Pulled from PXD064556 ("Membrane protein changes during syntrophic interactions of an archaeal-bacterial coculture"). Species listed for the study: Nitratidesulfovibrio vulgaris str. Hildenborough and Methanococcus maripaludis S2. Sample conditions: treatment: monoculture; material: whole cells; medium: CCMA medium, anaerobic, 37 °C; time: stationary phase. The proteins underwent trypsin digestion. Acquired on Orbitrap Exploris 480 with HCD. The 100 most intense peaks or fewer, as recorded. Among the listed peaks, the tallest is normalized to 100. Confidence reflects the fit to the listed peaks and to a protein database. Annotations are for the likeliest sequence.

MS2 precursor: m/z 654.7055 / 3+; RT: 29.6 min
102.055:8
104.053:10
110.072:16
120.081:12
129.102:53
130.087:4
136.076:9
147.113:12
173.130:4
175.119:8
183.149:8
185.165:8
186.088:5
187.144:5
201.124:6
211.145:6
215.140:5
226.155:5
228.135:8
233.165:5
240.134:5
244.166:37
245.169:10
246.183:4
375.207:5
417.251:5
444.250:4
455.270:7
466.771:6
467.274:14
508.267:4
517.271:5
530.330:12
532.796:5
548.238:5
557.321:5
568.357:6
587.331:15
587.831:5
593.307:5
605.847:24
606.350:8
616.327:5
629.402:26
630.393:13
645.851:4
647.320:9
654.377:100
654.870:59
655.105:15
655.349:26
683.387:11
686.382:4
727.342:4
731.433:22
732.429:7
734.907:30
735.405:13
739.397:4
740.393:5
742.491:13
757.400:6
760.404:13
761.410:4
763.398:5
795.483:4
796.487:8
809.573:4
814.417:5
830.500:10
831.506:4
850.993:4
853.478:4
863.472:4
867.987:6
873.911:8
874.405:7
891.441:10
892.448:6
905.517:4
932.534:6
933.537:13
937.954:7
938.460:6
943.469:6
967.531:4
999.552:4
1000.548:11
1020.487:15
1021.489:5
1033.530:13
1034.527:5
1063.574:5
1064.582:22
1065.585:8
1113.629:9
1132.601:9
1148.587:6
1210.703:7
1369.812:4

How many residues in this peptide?
18 residues long.

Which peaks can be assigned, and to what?
m/z 102.055: E immonium
m/z 110.072: H immonium
m/z 129.102: y1-H2O
m/z 130.087: y1-NH3
m/z 147.113: y1
m/z 228.135: b2
m/z 246.183: y2
m/z 508.267: b9-H2O++
m/z 517.271: b9++
m/z 593.307: b5
m/z 731.433: y7
m/z 732.429: y7 M+1
m/z 830.500: y8
m/z 831.506: y8 M+1
m/z 867.987: y16++
m/z 1033.530: b9
m/z 1034.527: b9 M+1
m/z 1132.601: b10
m/z 1369.812: y13

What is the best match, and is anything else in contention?
1. VQVEHPITEVVTGVDIVK 99%
Apparently also in the isolation window: DRFEVLMEKPEGEGEKIVILER (4+, m/z 654.85): y1 175.119, y4 530.330, y5 629.402, b5 647.320, b6 760.404, b7 891.441, b8 1020.487, b9 1148.587